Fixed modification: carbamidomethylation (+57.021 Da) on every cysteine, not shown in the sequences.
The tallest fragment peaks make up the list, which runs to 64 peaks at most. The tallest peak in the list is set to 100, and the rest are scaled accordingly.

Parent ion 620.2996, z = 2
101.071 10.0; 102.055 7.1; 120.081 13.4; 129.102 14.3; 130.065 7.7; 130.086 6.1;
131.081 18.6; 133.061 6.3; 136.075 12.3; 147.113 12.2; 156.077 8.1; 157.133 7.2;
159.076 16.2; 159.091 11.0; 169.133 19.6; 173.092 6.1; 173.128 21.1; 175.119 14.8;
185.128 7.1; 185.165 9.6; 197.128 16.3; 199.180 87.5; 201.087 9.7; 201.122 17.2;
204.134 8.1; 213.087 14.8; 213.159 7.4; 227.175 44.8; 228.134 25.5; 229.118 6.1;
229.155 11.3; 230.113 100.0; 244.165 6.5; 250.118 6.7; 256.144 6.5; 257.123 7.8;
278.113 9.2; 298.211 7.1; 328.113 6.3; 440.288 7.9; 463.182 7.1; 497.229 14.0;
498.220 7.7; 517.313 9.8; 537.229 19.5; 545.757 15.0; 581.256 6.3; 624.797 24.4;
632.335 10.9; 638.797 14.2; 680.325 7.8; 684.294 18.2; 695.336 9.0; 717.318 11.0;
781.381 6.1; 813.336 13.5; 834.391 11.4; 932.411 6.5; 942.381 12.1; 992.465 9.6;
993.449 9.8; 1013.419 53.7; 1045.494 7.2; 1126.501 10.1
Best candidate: ILAEEFGW[+31.9898]DK (prob. 0.85)
PTMs: dioxidation on W8 | Formula: C57H82N12O19 | Mass error: +2.2 ppm | Matched intensity: 36% | Order taken from the database: G7-D9
Labelled peaks:
- 199.180: a2
- 1013.419: y8
- 227.175: b2
- 537.229: y4
- 684.294: y5
- 129.102: y1-H2O
- 813.336: y6
- 120.081: imm. F
- 147.113: y1
- 942.381: y7
- 159.091: imm. W
- 1126.501: y9
- 102.055: imm. E
- 298.211: b3
- 463.182: y3-NH3
- 130.086: y1-NH3

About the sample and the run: The specimen is from Arabidopsis thaliana. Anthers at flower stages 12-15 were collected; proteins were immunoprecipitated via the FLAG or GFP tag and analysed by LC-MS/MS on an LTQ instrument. The sample: material: anthers; time: flower stage 12-15; genotype: QQS overexpression (35S:QQS-GFP); extract: anti-GFP immunoprecipitation. Protein cleavage by trypsin. The instrument was LTQ, and the fragmentation method was HCD.